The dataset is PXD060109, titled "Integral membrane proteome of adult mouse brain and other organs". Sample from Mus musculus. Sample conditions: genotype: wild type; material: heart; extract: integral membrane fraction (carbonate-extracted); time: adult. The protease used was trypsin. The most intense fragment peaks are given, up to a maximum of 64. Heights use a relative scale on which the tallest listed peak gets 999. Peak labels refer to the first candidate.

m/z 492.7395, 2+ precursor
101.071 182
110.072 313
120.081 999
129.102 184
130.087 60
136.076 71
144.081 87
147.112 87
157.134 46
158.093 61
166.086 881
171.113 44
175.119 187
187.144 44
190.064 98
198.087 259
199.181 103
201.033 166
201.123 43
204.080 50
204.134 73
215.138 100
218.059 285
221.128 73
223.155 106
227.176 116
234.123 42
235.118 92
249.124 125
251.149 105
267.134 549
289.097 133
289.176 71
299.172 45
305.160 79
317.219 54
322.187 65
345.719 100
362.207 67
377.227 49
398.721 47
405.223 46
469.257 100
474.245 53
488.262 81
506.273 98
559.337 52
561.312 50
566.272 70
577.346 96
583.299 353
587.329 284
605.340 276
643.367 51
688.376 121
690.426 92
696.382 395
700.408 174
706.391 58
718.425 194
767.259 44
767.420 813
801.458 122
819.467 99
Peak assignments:
- y1 +R, 175.119
- y2 +F, 322.187
- y3 +F, 469.257
- y4 +N, 583.299
- y5 +L, 696.382
- y6 +A, 767.420
- b2 +GC(+57.02), 218.059
- b3 +A, 289.097
- y1-NH3, 158.093
- y2-NH3, 305.160
- y4-NH3, 566.272
- a2, 190.064
- int ALN, 299.172
- imm F, 120.081
Matches:
1. GC(+57.02)ALNFFR (0.99)
PTMs: carbamidomethylation on C2
Cleavages seen: 6 of 7
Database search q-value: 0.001
Protein: NADH dehydrogenase [ubiquinone] 1 alpha subcomplex subunit 8 (Ndufa8, Q9DCJ5)
Position in protein: 65-72
Specificity: one end was not made by the enzyme
Residues the ladder does not order: G1-C2